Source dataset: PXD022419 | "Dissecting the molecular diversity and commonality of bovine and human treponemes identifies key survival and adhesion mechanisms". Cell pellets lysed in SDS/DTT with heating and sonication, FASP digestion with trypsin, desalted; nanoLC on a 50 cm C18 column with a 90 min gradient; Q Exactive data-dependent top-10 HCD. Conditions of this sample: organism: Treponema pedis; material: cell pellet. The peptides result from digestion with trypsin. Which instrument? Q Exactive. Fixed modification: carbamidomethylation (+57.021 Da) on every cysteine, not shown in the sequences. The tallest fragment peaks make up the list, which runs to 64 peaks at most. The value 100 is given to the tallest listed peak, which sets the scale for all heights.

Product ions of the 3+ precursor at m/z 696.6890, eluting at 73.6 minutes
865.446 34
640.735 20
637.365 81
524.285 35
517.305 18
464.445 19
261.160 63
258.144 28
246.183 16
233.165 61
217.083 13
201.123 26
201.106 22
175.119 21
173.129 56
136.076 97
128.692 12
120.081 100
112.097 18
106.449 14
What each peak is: y1 +R (175.119), y4 +TTF (524.285), y5 +I (637.365), y7 +PM (865.446), b2 +FL (261.160), a2 (233.165), internal SE (217.083), F immonium (120.081), Y immonium (136.076)
Sequence: FLLLDAYSEGNPMITTFR 90%
PTMs: none | Elemental formula: C96H146N22O28S | Share of listed intensity explained: 67% | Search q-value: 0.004 | Observed mass: 2087.045 Da